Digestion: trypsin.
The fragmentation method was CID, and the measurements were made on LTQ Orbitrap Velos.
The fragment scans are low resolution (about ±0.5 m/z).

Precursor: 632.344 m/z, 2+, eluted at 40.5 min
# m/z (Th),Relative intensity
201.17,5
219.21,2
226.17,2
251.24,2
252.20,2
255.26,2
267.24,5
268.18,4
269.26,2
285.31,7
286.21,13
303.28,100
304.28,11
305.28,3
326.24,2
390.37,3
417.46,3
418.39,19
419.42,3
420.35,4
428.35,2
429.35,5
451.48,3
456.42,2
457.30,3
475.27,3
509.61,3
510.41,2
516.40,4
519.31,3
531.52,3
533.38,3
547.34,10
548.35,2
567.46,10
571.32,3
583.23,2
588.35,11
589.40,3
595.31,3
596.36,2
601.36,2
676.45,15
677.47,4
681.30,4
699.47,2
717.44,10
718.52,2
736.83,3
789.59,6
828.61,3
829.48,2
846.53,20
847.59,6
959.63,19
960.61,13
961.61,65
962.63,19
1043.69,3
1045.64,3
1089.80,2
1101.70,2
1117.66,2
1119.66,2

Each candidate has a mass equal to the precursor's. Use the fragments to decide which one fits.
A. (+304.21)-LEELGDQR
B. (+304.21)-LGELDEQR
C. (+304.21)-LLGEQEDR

It is A, (+304.21)-LEELGDQR. The b and y ions that match come to 11 for A, 9 for B and 9 for C.

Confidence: 99%
Fragment assignments: 285.31 y2-H2O | 286.21 y2-NH3 | 303.28 y2 | 390.37 a1 | 418.39 b1 | 419.42 b1 iso1 | 457.30 y4-H2O | 475.27 y4 | 547.34 b2 | 548.35 b2 iso1 | 571.32 y5-NH3 | 588.35 y5 | 589.40 y5 iso1 | 676.45 b3 | 677.47 b3 iso1 | 699.47 y6-H2O | 717.44 y6 | 718.52 y6 iso1 | 789.59 b4 | 846.53 b5 or y7 | 961.61 b6 | 962.63 b6 iso1 | 1089.80 b7